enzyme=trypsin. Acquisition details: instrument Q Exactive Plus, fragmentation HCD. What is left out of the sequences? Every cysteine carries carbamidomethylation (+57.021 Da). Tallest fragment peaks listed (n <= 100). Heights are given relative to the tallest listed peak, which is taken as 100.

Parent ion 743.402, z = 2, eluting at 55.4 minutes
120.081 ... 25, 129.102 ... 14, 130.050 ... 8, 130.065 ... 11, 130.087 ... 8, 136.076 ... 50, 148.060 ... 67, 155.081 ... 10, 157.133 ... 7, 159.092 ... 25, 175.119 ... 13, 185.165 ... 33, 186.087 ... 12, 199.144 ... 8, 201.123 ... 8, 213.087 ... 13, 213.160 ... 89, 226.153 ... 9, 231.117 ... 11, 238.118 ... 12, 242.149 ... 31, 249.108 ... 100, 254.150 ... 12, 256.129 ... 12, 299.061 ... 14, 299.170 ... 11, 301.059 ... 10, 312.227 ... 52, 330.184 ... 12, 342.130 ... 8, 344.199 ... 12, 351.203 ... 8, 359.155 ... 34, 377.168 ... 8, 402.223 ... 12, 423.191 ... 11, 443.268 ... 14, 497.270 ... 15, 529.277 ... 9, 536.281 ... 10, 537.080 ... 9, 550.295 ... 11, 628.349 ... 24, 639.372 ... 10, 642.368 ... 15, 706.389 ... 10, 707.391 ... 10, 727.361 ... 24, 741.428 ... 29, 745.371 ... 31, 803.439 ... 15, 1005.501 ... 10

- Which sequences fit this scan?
  IVVMLGGAPASIQTE
Estimated confidence: high

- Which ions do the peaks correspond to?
  130.05 → y1-H2O+
148.06 → y1+
185.17 → a2+
186.09 → internal GGA
199.14 → internal VV
201.12 → internal SI
213.16 → b2+
231.12 → internal VM
238.12 → internal PAS-H2O
242.15 → internal IQ
249.11 → y2+
256.13 → internal PAS
299.17 → internal LGGA
312.23 → b3+
330.18 → internal VVM
344.20 → internal VML
359.16 → y3-H2O+
377.17 → y3+
443.27 → b4+
497.27 → internal PASIQ
727.36 → y7-H2O+
741.43 → b8+
745.37 → y7+